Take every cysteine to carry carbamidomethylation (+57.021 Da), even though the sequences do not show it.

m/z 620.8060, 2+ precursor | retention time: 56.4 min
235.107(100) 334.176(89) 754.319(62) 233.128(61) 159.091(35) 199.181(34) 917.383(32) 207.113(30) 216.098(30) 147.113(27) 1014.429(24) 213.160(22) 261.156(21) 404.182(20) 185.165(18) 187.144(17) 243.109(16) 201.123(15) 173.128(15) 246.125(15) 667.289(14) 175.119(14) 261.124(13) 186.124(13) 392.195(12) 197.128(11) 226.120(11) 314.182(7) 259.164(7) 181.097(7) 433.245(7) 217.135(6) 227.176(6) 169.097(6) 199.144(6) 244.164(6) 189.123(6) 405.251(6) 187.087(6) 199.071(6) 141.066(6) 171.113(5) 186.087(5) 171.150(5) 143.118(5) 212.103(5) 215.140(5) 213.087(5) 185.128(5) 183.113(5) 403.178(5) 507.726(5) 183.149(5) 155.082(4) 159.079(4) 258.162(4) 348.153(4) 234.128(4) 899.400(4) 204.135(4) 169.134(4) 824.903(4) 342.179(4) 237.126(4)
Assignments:
ion	m/z
y1 +K	147.113
y2 +G	204.135
y3 +G	261.156
y4 +M	392.195
y7 +GSM	667.289
y8 +S	754.319
y9 +Y	917.383
y10 +P	1014.429
y10++	507.726
b2 +IL	227.176
y2-H2O	186.124
a2	199.181
internal-PYS	348.153
Likeliest peptide: ILPYSGSMMGGK
Confidence: 99%
Elemental formula: C54H89N13O16S2 | Calculated mass: 1239.5992 Da | Error: -1.4 ppm | Share of listed intensity explained: 27% | Backbone bonds with an ion: 8 of 11 | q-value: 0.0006 | Protein's organism: Equus caballus | Observed mass: 1239.597 Da | Cleavage: one end was not made by the enzyme | Residues the ladder does not order: G6-M8

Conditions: Organism of origin: Equus caballus. Proteins were cut into peptides with trypsin. The data were collected using HCD fragmentation.